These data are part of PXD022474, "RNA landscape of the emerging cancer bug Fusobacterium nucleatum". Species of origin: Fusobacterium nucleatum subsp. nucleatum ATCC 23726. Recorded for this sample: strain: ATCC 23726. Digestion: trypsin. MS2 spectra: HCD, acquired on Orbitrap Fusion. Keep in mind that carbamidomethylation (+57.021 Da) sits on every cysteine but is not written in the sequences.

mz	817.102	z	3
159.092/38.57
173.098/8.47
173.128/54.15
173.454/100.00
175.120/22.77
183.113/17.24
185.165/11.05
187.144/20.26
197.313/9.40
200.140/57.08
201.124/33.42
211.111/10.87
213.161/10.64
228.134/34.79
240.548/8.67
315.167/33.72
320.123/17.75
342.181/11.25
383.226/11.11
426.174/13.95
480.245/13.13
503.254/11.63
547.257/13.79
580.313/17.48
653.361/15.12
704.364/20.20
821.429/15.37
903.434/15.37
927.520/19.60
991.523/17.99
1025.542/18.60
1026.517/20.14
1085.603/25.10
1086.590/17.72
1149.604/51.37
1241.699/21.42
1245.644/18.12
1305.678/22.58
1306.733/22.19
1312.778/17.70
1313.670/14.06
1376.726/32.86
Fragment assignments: a2 173.128 | y12 1149.604 | internal-VAG 228.134 | b3 315.167 | b2 201.124 | y15 1376.726 | y12-CH4SO 1085.603 | y1 175.120 | y14 1305.678 | y14-CH4SO 1241.699 | y10 991.523 | internal-DGF 320.123 | b2-H2O 183.113 | y14++ 653.361
Possible identities:
* SLNLNIDGFVAGVGTGGTVM(+15.99)GIGKR	probable
Molecular formula: C105H177N31O34S
Bond coverage: 7 of 24
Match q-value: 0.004
From protein: Pyridoxal-phosphate dependent protein (srpG2, D5RAF5)
Protein positions: 171-195
Protein's organism: Fusobacterium nucleatum
Observed mass: 2448.284 Da
Residues the ladder does not order: S1-L2, L4-V10, G12-V13, G14-T15, G16-K24